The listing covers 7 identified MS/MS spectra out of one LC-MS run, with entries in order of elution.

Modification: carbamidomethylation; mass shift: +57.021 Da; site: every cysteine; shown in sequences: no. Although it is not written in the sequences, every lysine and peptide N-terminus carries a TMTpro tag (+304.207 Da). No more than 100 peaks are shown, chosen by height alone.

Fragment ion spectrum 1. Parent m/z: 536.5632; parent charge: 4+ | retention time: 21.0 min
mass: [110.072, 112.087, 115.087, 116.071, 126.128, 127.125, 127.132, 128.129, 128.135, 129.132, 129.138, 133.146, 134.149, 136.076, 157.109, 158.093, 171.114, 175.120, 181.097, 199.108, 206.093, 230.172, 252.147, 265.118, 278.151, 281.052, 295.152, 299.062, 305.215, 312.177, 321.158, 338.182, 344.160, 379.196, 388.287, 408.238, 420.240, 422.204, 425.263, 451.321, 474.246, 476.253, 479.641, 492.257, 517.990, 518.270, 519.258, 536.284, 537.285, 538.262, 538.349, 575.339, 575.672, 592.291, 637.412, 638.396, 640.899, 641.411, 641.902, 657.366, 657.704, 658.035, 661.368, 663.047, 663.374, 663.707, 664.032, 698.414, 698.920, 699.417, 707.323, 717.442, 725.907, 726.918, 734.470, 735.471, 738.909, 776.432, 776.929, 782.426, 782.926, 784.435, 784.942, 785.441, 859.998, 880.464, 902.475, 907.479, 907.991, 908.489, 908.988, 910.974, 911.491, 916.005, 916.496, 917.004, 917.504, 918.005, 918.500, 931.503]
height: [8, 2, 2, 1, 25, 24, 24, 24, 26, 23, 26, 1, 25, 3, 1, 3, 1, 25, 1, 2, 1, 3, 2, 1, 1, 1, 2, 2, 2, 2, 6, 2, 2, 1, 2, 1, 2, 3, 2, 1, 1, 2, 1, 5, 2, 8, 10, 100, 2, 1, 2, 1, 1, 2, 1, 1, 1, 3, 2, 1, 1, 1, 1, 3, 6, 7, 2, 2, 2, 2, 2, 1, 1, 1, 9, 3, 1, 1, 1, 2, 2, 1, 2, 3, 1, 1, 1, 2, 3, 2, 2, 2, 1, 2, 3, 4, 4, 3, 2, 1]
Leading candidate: DGDDKNRPVIIHR
Estimated confidence: 0.99
Matched intensity: 52%
Protein's organism: Mus musculus
Neutral mass: 2142.224 Da
Residues whose order the peaks leave open: G2-D3, K5-R7
Ion assignments: [(175.120, "y1"), (312.177, "y2"), (425.263, "y3"), (538.349, "y4"), (637.412, "y5"), (734.470, "y6"), (479.641, "y9³⁺"), (517.990, "y10³⁺"), (575.339, "y12³⁺"), (420.240, "b1"), (592.291, "b3"), (707.323, "b4"), (859.998, "b10²⁺"), (157.109, "y1-H2O"), (158.093, "y1-NH3"), (295.152, "y2-NH3"), (408.238, "y3-NH3"), (717.442, "y6-NH3"), (110.072, "immonium H"), (112.087, "immonium R-NH3"), (305.215, "cleaved tag"), (126.128, "reporter"), (127.125, "reporter"), (127.132, "reporter"), (128.129, "reporter"), (128.135, "reporter"), (129.132, "reporter"), (129.138, "reporter"), (133.146, "reporter"), (134.149, "reporter"), (575.672, "y12³⁺ iso1"), (735.471, "y6 iso1")]

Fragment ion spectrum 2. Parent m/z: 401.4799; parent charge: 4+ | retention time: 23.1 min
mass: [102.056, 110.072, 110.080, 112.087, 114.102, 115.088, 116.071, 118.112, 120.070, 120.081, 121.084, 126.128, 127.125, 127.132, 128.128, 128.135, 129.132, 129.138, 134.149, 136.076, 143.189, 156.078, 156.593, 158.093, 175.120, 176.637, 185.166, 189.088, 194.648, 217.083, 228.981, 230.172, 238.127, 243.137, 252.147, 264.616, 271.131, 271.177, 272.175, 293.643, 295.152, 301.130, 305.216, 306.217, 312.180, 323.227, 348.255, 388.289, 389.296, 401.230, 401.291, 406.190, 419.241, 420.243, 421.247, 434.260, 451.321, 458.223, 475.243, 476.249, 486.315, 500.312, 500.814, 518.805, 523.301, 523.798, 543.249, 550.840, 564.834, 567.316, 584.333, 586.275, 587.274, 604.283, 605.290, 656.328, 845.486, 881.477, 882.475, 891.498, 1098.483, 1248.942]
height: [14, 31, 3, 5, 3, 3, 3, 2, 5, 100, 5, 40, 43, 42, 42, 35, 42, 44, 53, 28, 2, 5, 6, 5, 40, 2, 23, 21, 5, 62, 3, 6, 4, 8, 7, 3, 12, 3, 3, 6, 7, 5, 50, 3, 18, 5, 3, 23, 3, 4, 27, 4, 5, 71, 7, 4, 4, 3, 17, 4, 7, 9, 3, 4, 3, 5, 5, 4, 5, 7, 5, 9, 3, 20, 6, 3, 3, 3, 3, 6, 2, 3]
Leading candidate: DFKEYHR
Estimated confidence: 0.99
Matched intensity: 72%
Protein's organism: Mus musculus
Neutral mass: 1601.890 Da
Residues whose order the peaks leave open: none
Ion assignments: [(175.120, "y1"), (312.180, "y2"), (156.593, "y2²⁺"), (475.243, "y3"), (238.127, "y3²⁺"), (604.283, "y4"), (420.243, "b1"), (567.316, "b2"), (500.312, "b3²⁺"), (564.834, "b4²⁺"), (158.093, "y1-NH3"), (295.152, "y2-NH3"), (586.275, "y4-H2O"), (293.643, "y4-H2O²⁺"), (301.130, "internal YH"), (102.056, "immonium E"), (110.072, "immonium H"), (112.087, "immonium R-NH3"), (120.081, "immonium F"), (136.076, "immonium Y"), (305.216, "cleaved tag"), (126.128, "reporter"), (127.125, "reporter"), (127.132, "reporter"), (128.128, "reporter"), (128.135, "reporter"), (129.132, "reporter"), (129.138, "reporter"), (134.149, "reporter"), (121.084, "immonium F iso1"), (306.217, "cleaved tag iso1"), (421.247, "b1 iso1"), (476.249, "y3 iso1"), (500.814, "b3²⁺ iso1"), (587.274, "y4-H2O iso1"), (605.290, "y4 iso1")]

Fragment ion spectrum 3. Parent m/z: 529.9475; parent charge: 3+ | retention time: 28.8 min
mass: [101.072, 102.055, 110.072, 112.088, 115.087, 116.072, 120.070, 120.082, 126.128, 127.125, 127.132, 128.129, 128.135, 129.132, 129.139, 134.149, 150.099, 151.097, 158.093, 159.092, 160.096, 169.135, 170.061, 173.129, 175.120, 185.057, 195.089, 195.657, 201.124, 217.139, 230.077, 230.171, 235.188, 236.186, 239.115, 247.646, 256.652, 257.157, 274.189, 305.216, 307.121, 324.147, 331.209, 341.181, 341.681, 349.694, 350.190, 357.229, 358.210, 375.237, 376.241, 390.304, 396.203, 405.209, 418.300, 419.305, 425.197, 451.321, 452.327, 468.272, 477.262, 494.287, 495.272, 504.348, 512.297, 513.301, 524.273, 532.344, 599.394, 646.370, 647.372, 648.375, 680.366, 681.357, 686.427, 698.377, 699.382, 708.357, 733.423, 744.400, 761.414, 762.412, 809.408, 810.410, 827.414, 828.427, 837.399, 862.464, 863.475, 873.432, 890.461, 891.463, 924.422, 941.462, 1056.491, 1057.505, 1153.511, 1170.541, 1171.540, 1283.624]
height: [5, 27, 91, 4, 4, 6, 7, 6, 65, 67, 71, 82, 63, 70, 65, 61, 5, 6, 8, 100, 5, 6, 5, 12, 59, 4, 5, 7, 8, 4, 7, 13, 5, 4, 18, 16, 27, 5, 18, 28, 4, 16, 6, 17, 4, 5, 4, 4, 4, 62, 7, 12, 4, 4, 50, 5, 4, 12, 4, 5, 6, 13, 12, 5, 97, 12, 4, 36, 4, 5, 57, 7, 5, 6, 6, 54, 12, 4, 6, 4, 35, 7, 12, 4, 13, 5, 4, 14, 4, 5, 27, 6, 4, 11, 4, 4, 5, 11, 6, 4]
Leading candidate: LNDNEWHTVR
Estimated confidence: 0.99
Matched intensity: 90%
Neutral mass: 1586.821 Da
Residues whose order the peaks leave open: none
Ion assignments: [(175.120, "y1"), (274.189, "y2"), (375.237, "y3"), (512.297, "y4"), (256.652, "y4²⁺"), (698.377, "y5"), (349.694, "y5²⁺"), (827.414, "y6"), (941.462, "y7"), (1056.491, "y8"), (1170.541, "y9"), (418.300, "b1"), (532.344, "b2"), (647.372, "b3"), (761.414, "b4"), (890.461, "b5"), (158.093, "y1-NH3"), (357.229, "y3-H2O"), (358.210, "y3-NH3"), (494.287, "y4-H2O"), (495.272, "y4-NH3"), (247.646, "y4-H2O²⁺"), (680.366, "y5-H2O"), (681.357, "y5-NH3"), (341.181, "y5-NH3²⁺"), (809.408, "y6-H2O"), (405.209, "y6-H2O²⁺"), (1153.511, "y9-NH3"), (873.432, "b5-NH3"), (390.304, "a1"), (504.348, "a2"), (733.423, "a4"), (862.464, "a5"), (524.273, "p-NH3³⁺"), (173.129, "internal TV-CO"), (201.124, "internal TV"), (230.077, "internal ND"), (239.115, "internal HT"), (324.147, "internal WH"), (425.197, "internal WHT"), (102.055, "immonium E"), (110.072, "immonium H"), (112.088, "immonium R-NH3"), (159.092, "immonium W"), (305.216, "cleaved tag"), (126.128, "reporter"), (127.125, "reporter"), (127.132, "reporter"), (128.129, "reporter"), (128.135, "reporter"), (129.132, "reporter"), (129.139, "reporter"), (134.149, "reporter"), (160.096, "immonium W iso1"), (341.681, "y5-NH3²⁺ iso1"), (376.241, "y3 iso1"), (419.305, "b1 iso1"), (513.301, "y4 iso1"), (648.375, "b3 iso1"), (699.382, "y5 iso1"), (762.412, "b4 iso1"), (810.410, "y6-H2O iso1"), (891.463, "b5 iso1"), (1171.540, "y9 iso1")]

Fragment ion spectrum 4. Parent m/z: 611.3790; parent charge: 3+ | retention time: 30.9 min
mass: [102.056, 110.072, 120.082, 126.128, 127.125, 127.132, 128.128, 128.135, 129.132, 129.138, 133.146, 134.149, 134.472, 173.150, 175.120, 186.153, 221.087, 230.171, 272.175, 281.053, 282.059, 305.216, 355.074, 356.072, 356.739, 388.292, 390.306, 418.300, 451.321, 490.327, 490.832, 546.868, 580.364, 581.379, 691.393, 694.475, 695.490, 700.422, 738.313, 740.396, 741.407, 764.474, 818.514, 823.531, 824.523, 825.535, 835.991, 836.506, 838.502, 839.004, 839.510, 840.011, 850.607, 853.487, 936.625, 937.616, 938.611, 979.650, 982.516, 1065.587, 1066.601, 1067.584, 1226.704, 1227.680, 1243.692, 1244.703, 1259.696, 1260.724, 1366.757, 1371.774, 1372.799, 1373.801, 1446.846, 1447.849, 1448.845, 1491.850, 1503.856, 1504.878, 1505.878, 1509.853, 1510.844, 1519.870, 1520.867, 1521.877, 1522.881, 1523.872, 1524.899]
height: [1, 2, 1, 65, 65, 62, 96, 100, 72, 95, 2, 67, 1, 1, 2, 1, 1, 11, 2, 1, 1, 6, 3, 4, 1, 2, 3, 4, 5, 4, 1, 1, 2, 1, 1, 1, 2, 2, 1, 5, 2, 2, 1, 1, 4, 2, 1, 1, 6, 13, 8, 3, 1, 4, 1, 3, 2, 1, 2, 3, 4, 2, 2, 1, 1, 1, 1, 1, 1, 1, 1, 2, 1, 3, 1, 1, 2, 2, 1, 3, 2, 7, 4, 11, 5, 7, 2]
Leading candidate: LKEICEK
Estimated confidence: 0.99
Matched intensity: 80%
Neutral mass: 1831.115 Da
Residues whose order the peaks leave open: none
Ion assignments: [(451.321, "y1"), (580.364, "y2"), (740.396, "y3"), (853.487, "y4"), (982.516, "y5"), (418.300, "b1"), (850.607, "b2"), (979.650, "b3"), (490.327, "b3²⁺"), (546.868, "b4²⁺"), (390.306, "a1"), (102.056, "immonium E"), (305.216, "cleaved tag"), (126.128, "reporter"), (127.125, "reporter"), (127.132, "reporter"), (128.128, "reporter"), (128.135, "reporter"), (129.132, "reporter"), (129.138, "reporter"), (133.146, "reporter"), (134.149, "reporter"), (490.832, "b3²⁺ iso1")]

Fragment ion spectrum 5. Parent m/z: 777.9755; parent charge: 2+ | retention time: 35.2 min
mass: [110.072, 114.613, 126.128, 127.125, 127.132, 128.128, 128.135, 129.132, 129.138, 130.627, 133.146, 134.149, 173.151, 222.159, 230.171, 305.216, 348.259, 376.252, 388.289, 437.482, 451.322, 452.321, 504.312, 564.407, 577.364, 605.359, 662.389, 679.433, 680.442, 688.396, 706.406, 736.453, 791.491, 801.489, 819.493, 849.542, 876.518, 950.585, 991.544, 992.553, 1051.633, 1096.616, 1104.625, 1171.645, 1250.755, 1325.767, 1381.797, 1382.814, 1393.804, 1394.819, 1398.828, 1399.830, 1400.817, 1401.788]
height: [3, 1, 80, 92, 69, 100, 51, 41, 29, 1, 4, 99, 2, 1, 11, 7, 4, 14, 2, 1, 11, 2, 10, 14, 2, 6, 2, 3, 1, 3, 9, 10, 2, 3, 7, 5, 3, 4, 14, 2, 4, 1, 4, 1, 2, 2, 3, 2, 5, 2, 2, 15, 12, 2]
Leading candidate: AQTTLGDLK
Estimated confidence: 0.99
Matched intensity: 91%
Protein's organism: Mus musculus
Neutral mass: 1553.936 Da
Residues whose order the peaks leave open: none
Ion assignments: [(451.322, "y1"), (564.407, "y2"), (679.433, "y3"), (736.453, "y4"), (849.542, "y5"), (950.585, "y6"), (1051.633, "y7"), (376.252, "b1"), (504.312, "b2"), (605.359, "b3"), (706.406, "b4"), (819.493, "b5"), (876.518, "b6"), (991.544, "b7"), (1104.625, "b8"), (688.396, "b4-H2O"), (801.489, "b5-H2O"), (348.259, "a1"), (577.364, "a3"), (791.491, "a5"), (305.216, "cleaved tag"), (126.128, "reporter"), (127.125, "reporter"), (127.132, "reporter"), (128.128, "reporter"), (128.135, "reporter"), (129.132, "reporter"), (129.138, "reporter"), (133.146, "reporter"), (134.149, "reporter"), (452.321, "y1 iso1"), (680.442, "y3 iso1"), (992.553, "b7 iso1")]

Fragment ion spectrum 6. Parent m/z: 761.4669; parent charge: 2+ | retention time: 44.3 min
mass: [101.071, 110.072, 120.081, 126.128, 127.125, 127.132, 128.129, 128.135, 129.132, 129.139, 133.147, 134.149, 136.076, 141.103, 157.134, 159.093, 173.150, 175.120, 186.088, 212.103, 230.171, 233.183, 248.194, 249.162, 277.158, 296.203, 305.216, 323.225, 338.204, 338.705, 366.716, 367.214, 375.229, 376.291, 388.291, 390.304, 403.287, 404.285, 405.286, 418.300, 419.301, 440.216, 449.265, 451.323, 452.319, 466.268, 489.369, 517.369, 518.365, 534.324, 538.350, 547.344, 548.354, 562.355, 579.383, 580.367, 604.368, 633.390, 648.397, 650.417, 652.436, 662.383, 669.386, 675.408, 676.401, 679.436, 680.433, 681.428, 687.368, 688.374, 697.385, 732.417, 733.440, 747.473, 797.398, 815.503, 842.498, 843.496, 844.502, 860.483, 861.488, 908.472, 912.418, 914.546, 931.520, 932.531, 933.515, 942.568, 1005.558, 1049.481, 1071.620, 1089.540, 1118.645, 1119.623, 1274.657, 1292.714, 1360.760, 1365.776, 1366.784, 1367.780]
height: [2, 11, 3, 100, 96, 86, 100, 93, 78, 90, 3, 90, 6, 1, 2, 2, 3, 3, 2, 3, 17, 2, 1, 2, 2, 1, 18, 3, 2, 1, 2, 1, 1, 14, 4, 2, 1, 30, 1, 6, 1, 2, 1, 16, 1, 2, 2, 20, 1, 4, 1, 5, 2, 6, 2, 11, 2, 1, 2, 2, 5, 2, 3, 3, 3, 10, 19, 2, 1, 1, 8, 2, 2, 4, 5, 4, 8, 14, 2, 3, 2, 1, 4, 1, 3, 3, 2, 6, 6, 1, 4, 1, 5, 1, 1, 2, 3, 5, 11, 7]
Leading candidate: VLYYVEK
Estimated confidence: 0.99
Matched intensity: 83%
Protein's organism: Mus musculus
Neutral mass: 1520.919 Da
Residues whose order the peaks leave open: none
Ion assignments: [(451.323, "y1"), (580.367, "y2"), (679.436, "y3"), (842.498, "y4"), (1005.558, "y5"), (1118.645, "y6"), (404.285, "b1"), (517.369, "b2"), (680.433, "b3"), (843.496, "b4"), (942.568, "b5"), (1071.620, "b6"), (562.355, "y2-H2O"), (376.291, "a1"), (489.369, "a2"), (652.436, "a3"), (815.503, "a4"), (249.162, "internal LY-CO"), (277.158, "internal LY"), (136.076, "immonium Y"), (305.216, "cleaved tag"), (126.128, "reporter"), (127.125, "reporter"), (127.132, "reporter"), (128.129, "reporter"), (128.135, "reporter"), (129.132, "reporter"), (129.139, "reporter"), (133.147, "reporter"), (134.149, "reporter"), (405.286, "b1 iso1"), (844.502, "b4 iso1")]

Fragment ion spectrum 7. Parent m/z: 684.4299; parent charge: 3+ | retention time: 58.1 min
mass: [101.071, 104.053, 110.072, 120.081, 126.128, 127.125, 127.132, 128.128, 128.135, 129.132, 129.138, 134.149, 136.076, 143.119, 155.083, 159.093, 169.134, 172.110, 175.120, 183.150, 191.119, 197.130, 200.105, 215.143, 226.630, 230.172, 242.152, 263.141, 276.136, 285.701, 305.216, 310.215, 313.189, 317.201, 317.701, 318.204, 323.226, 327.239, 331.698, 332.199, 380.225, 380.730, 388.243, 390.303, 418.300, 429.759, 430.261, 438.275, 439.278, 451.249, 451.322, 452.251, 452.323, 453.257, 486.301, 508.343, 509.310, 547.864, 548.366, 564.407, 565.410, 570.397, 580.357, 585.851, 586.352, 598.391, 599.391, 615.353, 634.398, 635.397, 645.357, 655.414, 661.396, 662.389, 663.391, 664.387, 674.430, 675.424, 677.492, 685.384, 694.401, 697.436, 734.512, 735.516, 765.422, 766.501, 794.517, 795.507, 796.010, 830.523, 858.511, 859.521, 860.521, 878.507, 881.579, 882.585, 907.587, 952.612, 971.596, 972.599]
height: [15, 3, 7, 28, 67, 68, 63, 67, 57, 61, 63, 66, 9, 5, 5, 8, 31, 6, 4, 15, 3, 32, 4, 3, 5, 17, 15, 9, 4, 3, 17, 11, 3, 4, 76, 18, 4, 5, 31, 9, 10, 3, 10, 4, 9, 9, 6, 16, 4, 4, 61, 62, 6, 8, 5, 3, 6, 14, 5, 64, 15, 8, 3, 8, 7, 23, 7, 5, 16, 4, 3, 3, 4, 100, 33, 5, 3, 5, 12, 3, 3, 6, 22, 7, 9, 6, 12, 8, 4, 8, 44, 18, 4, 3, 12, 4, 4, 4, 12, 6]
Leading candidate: M[Oxidation]PIPVIQAFGILK
Estimated confidence: 0.99
Matched intensity: 75%
Protein's organism: Mus musculus
Neutral mass: 2050.268 Da
Residues whose order the peaks leave open: P2-I3, P4-V5
Ion assignments: [(451.322, "y1"), (564.407, "y2"), (677.492, "y3"), (734.512, "y4"), (881.579, "y5"), (952.612, "y6"), (452.251, "b1"), (662.389, "b3"), (858.511, "b5"), (971.596, "b6"), (598.391, "b3-CH4SO"), (794.517, "b5-CH4SO"), (634.398, "a3"), (169.134, "internal PV-CO"), (172.110, "internal QA-CO"), (197.130, "internal PV"), (200.105, "internal QA"), (242.152, "internal IQ"), (276.136, "internal AFG"), (310.215, "internal IPV"), (313.189, "internal IQA"), (438.275, "internal PVIQ"), (509.310, "internal PVIQA"), (101.071, "immonium Q"), (104.053, "immonium M"), (120.081, "immonium F"), (305.216, "cleaved tag"), (126.128, "reporter"), (127.125, "reporter"), (127.132, "reporter"), (128.128, "reporter"), (128.135, "reporter"), (129.132, "reporter"), (129.138, "reporter"), (134.149, "reporter"), (439.278, "internal PVIQ iso1"), (452.323, "y1 iso1"), (453.257, "b1 iso1"), (565.410, "y2 iso1"), (599.391, "b3-CH4SO iso1"), (635.397, "a3 iso1"), (663.391, "b3 iso1"), (735.516, "y4 iso1"), (859.521, "b5 iso1"), (860.521, "b5 iso2"), (882.585, "y5 iso1"), (972.599, "b6 iso1")]

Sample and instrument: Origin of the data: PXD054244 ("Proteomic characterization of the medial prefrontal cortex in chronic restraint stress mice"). The biological material was derived from Mus musculus. Sample conditions: material: medial prefrontal cortex. Proteolytic enzyme: trypsin. The spectra were recorded on Orbitrap Fusion Lumos.